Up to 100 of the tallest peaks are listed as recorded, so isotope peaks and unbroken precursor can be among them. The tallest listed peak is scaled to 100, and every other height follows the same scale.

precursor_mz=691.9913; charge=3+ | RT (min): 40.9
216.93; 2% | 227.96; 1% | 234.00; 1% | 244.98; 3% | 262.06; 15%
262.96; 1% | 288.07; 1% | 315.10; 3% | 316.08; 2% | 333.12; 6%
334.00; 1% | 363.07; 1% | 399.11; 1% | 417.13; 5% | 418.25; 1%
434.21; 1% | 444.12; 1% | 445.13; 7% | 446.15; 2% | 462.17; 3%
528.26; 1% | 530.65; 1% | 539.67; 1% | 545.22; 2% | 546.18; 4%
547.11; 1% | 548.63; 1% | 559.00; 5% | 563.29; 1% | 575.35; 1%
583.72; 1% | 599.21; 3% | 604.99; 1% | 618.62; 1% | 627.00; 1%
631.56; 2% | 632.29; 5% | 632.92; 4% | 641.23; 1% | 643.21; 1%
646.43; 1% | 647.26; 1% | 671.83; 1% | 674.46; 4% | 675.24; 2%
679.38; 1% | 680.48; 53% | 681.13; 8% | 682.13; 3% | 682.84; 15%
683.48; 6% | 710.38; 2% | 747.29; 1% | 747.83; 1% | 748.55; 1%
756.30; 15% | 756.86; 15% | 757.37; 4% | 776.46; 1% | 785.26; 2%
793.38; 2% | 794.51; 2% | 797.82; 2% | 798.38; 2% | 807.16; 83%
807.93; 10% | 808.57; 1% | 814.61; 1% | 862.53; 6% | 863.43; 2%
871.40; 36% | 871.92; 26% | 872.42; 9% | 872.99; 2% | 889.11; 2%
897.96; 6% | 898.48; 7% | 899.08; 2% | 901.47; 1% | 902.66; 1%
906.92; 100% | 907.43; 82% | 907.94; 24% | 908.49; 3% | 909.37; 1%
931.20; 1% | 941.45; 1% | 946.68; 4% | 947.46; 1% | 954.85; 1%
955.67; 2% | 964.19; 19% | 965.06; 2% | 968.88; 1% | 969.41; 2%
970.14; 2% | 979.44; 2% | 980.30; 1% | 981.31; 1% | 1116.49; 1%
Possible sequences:
#1 FNAETFTFHADICTLSEK	0.99
Modifications: none
Theoretical neutral mass: 2072.9513 Da
Error: +0.4 ppm
Backbone bonds with an ion: 9 of 17
Species: Homo sapiens
Residues the ladder does not order: T7-F8, A10-I12, C13-K18
Annotation: y6 = 680.48 | y9 = 979.44 | y10 2+ = 559.00 | y12 2+ = 682.84 | y13 2+ = 756.30 | y14 2+ = 807.16 | y15 2+ = 871.40 | y16 2+ = 906.92 | y17 2+ = 964.19 | b2 = 262.06 | b3 = 333.12 | b4 = 462.17 | y15-H2O 2+ = 862.53 | y16-H2O 2+ = 897.96 | b2-NH3 = 244.98 | b3-H2O = 315.10 | b4-NH3 = 445.13 | b5-NH3 = 546.18 | b4-NH3 isotope = 446.15 | b5-NH3 isotope = 547.11 | y9 isotope = 980.30

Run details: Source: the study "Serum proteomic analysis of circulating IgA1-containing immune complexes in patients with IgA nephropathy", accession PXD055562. Biological source: Homo sapiens. Conditions of this sample: material: blood serum; extract: monomeric IgA1 fraction. The proteins were cleaved with trypsin. The experiment used LTQ Orbitrap Velos as its mass spectrometer. Expect fragment mass errors of up to 0.5 m/z.